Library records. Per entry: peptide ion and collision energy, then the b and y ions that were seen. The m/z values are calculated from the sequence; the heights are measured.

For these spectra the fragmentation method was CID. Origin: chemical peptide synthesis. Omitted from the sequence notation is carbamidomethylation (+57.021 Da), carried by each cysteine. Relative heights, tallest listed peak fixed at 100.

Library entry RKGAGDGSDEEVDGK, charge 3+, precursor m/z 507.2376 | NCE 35
• moz: 204.134 | abundance: 23 | assignment: y2
• moz: 285.203 | abundance: 3 | assignment: b2
• moz: 293.159 | abundance: 19 | assignment: b6^2
• moz: 319.161 | abundance: 7 | assignment: y3
• moz: 321.670 | abundance: 3 | assignment: b7^2
• moz: 338.661 | abundance: 1 | assignment: y6^2
• moz: 342.225 | abundance: 4 | assignment: b3
• moz: 365.186 | abundance: 5 | assignment: b8^2
• moz: 396.175 | abundance: 4 | assignment: y7^2
• moz: 413.262 | abundance: 6 | assignment: b4
• moz: 418.230 | abundance: 12 | assignment: y4
• moz: 422.699 | abundance: 33 | assignment: b9^2
• moz: 439.691 | abundance: 2 | assignment: y8^2
• moz: 468.201 | abundance: 5 | assignment: y9^2
• moz: 470.283 | abundance: 13 | assignment: b5
• moz: 487.220 | abundance: 21 | assignment: b10^2
• moz: 525.715 | abundance: 6 | assignment: y10^2
• moz: 547.272 | abundance: 14 | assignment: y5
• moz: 551.742 | abundance: 15 | assignment: b11^2
• moz: 585.310 | abundance: 9 | assignment: b6
• moz: 589.744 | abundance: 10 | assignment: y12^2
• moz: 601.276 | abundance: 11 | assignment: b12^2
• moz: 642.332 | abundance: 9 | assignment: b7
• moz: 658.789 | abundance: 100 | assignment: b13^2
• moz: 676.315 | abundance: 16 | assignment: y6
• moz: 687.300 | abundance: 14 | assignment: b14^2
• moz: 729.364 | abundance: 2 | assignment: b8
• moz: 791.342 | abundance: 10 | assignment: y7
• moz: 844.391 | abundance: 3 | assignment: b9
• moz: 878.374 | abundance: 3 | assignment: y8
• moz: 935.395 | abundance: 8 | assignment: y9

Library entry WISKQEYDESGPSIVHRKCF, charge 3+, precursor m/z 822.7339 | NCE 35
• moz: 300.171 | abundance: 2 | assignment: b2
• moz: 326.117 | abundance: 3 | assignment: y2
• moz: 374.190 | abundance: 3 | assignment: y5^2
• moz: 387.203 | abundance: 4 | assignment: b3
• moz: 423.724 | abundance: 6 | assignment: y6^2
• moz: 480.266 | abundance: 1 | assignment: y7^2
• moz: 515.298 | abundance: 1 | assignment: b4
• moz: 572.308 | abundance: 7 | assignment: y9^2
• moz: 600.819 | abundance: 7 | assignment: y10^2
• moz: 610.313 | abundance: 7 | assignment: y4
• moz: 643.356 | abundance: 4 | assignment: b5
• moz: 644.335 | abundance: 18 | assignment: y11^2
• moz: 662.296 | abundance: 4 | assignment: b11^2
• moz: 708.856 | abundance: 36 | assignment: y12^2
• moz: 710.823 | abundance: 5 | assignment: b12^2
• moz: 747.372 | abundance: 14 | assignment: y5
• moz: 754.339 | abundance: 3 | assignment: b13^2
• moz: 766.370 | abundance: 7 | assignment: y13^2
• moz: 772.399 | abundance: 7 | assignment: b6
• moz: 810.881 | abundance: 5 | assignment: b14^2
• moz: 846.440 | abundance: 12 | assignment: y6
• moz: 847.901 | abundance: 13 | assignment: y14^2
• moz: 860.415 | abundance: 1 | assignment: b15^2
• moz: 912.423 | abundance: 25 | assignment: y15^2
• moz: 935.462 | abundance: 3 | assignment: b7
• moz: 959.524 | abundance: 6 | assignment: y7
• moz: 976.452 | abundance: 31 | assignment: y16^2
• moz: 1006.995 | abundance: 5 | assignment: b17^2
• moz: 1040.500 | abundance: 11 | assignment: y17^2
• moz: 1046.556 | abundance: 1 | assignment: y8
• moz: 1050.489 | abundance: 10 | assignment: b8
• moz: 1084.016 | abundance: 100 | assignment: y18^2
• moz: 1140.557 | abundance: 6 | assignment: y19^2
• moz: 1143.609 | abundance: 2 | assignment: y9
• moz: 1179.532 | abundance: 5 | assignment: b9
• moz: 1200.631 | abundance: 2 | assignment: y10
• moz: 1287.663 | abundance: 2 | assignment: y11
• moz: 1323.585 | abundance: 3 | assignment: b11
• moz: 1620.754 | abundance: 1 | assignment: b14

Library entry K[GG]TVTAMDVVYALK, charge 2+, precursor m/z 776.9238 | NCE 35
• moz: 260.197 | abundance: 4 | assignment: y2
• moz: 331.234 | abundance: 6 | assignment: y3
• moz: 344.193 | abundance: 11 | assignment: b2
• moz: 443.261 | abundance: 31 | assignment: b3
• moz: 480.745 | abundance: 2 | assignment: b8^2
• moz: 494.297 | abundance: 18 | assignment: y4
• moz: 505.273 | abundance: 1 | assignment: y9^2
• moz: 530.279 | abundance: 4 | assignment: b9^2
• moz: 544.309 | abundance: 15 | assignment: b4
• moz: 555.797 | abundance: 1 | assignment: y10^2
• moz: 593.366 | abundance: 13 | assignment: y5
• moz: 605.331 | abundance: 2 | assignment: y11^2
• moz: 611.810 | abundance: 9 | assignment: b10^2
• moz: 615.346 | abundance: 18 | assignment: b5
• moz: 647.329 | abundance: 7 | assignment: b11^2
• moz: 655.855 | abundance: 3 | assignment: y12^2
• moz: 692.434 | abundance: 15 | assignment: y6
• moz: 703.871 | abundance: 3 | assignment: b12^2
• moz: 746.387 | abundance: 17 | assignment: b6
• moz: 807.461 | abundance: 22 | assignment: y7
• moz: 861.413 | abundance: 7 | assignment: b7
• moz: 938.502 | abundance: 39 | assignment: y8
• moz: 960.482 | abundance: 6 | assignment: b8
• moz: 1009.539 | abundance: 42 | assignment: y9
• moz: 1059.550 | abundance: 12 | assignment: b9
• moz: 1110.586 | abundance: 100 | assignment: y10
• moz: 1209.655 | abundance: 68 | assignment: y11
• moz: 1222.614 | abundance: 6 | assignment: b10
• moz: 1293.651 | abundance: 7 | assignment: b11
• moz: 1310.702 | abundance: 10 | assignment: y12
• moz: 1406.735 | abundance: 8 | assignment: b12